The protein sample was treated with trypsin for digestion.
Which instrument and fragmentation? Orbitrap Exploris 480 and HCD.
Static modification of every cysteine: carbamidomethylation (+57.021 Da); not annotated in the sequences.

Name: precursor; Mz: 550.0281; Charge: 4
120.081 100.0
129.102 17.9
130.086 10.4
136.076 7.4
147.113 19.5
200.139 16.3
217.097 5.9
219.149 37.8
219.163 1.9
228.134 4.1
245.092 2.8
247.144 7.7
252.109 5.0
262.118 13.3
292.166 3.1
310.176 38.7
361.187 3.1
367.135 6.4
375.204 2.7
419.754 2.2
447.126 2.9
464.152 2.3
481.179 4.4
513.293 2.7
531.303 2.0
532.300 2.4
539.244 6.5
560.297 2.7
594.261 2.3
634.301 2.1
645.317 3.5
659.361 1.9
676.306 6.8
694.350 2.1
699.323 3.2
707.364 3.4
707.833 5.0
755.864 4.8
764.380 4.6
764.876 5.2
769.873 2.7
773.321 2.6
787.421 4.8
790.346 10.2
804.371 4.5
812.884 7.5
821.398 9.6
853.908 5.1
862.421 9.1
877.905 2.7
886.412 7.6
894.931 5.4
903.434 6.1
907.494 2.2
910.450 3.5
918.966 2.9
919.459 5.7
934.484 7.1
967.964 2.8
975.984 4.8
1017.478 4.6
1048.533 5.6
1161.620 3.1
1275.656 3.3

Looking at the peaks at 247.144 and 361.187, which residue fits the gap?
Measured gap 114.043 versus residue mass 114.043: a match to asparagine (N).

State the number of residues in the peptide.
17 amino acid residues.

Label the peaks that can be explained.
y1: 147.113
y2: 310.176
y4: 539.244
y5: 676.306
y6: 790.346
y7: 903.434
y8: 1017.478
y13^2: 862.421
y14^2: 918.966
y15^2: 975.984
b2: 247.144
b3: 361.187
y1-H2O: 129.102
y1-NH3: 130.086
y2-H2O: 292.166
y6-NH3: 773.321
y7-NH3: 886.412
y13-NH3^2: 853.908
y14-NH3^2: 910.450
a2: 219.149
internal NL-CO: 200.139
internal NL: 228.134
internal NH: 252.109
internal FN: 262.118
internal HND: 367.135
internal FNL: 375.204
internal NHND: 481.179
internal NLFR: 531.303
internal FRQQ: 560.297
imm. F: 120.081
imm. Y: 136.076

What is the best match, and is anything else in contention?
{"VFNLFRQQFNLNHNDYK": "high, 99%"}

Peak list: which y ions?
y1, y2, y4, y5, y6, y7, y8, y13, y14 and y15.